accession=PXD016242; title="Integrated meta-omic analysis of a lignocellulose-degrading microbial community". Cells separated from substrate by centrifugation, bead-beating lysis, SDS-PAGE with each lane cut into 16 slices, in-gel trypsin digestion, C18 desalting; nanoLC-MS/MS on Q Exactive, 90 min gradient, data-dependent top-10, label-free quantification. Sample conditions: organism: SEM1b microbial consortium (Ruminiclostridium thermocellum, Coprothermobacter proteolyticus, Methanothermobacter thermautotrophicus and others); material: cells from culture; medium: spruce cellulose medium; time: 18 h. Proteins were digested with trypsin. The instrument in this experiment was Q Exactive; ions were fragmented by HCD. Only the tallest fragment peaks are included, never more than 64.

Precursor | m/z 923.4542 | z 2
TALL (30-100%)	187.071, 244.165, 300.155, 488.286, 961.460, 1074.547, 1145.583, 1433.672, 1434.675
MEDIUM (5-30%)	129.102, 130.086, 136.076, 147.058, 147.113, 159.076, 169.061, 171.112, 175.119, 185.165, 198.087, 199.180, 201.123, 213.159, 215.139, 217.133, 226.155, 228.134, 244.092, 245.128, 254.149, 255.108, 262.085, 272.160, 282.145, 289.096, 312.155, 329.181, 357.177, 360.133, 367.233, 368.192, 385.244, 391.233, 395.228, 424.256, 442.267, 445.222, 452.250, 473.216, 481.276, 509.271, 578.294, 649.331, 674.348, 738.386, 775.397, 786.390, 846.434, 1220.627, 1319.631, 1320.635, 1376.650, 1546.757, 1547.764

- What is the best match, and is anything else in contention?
  EGLLGGC(pam)AIDATGEPFPK - probable, 90%

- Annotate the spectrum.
    129.10 y1-H2O
  130.09 y1-NH3
  147.11 y1
  159.08 a2
  169.06 b2-H2O
  171.11 internal GL
  187.07 b2
  217.13 internal PF-CO
  226.16 y2-H2O
  228.13 internal LGG
  244.17 y2
  245.13 internal PF
  272.16 a3
  282.15 b3-H2O
  289.10 internal GGC(pam)
  300.16 b3
  360.13 internal GGC(pam)A
  391.23 y3
  395.23 b4-H2O
  452.25 b5-H2O
  488.29 y4
  509.27 b6-H2O
  674.35 y6
  775.40 y7
  846.43 y8
  961.46 y9
  1074.55 y10
  1145.58 y11
  1319.63 y12
  1320.64 y12 isotope
  1376.65 y13
  1433.67 y14
  1434.68 y14 isotope
  1546.76 y15
  1547.76 y15 isotope

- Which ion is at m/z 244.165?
  Ion: y2. m/z: 244.165. Corresponds to the last 2 residues (PK), charge 1+.

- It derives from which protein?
  3-isopropylmalate dehydrogenase (leuB, A3DHI2, Acetivibrio thermocellus), residues 41 to 58.

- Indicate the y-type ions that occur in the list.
  y1, y2, y3, y4, y6, y7, y8, y9, y10, y11, y12, y13, y14 and y15.